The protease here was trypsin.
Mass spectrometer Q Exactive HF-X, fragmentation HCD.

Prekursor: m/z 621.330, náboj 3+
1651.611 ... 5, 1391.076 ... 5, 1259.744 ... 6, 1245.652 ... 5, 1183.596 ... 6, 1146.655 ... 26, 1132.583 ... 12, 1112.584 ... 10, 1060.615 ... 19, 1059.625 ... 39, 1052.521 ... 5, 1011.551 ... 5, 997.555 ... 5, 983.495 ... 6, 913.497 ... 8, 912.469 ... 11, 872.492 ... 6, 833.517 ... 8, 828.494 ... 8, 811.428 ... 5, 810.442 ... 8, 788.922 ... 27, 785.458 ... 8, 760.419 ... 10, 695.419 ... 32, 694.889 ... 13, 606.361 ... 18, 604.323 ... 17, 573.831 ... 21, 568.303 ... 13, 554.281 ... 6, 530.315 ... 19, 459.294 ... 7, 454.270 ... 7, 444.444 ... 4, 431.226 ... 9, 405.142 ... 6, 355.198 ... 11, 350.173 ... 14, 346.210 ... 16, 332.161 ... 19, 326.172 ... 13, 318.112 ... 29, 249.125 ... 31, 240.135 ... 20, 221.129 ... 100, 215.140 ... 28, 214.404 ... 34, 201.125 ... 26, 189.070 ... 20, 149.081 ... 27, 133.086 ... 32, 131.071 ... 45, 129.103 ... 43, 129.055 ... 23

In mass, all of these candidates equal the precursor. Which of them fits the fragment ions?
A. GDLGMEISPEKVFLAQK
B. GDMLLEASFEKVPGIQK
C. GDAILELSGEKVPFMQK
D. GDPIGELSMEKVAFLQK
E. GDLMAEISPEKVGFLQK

A. Matched b and y ion counts: 12 for A, 0 for B, 0 for C, 2 for D and 2 for E.

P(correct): 0.99
Marked peaks: 129.103 is y1-H2O, 318.112 is int. GME, 346.210 is y3, 355.198 is int. PEK, 454.270 is int. PEKV, 459.294 is y4, 530.315 is y9^2+, 573.831 is y10^2+, 606.361 is y5, 694.889 is y12^2+, 760.419 is y13^2+, 788.922 is y14^2+, 833.517 is y7, 1059.625 is y9, 1146.655 is y10, 1259.744 is y11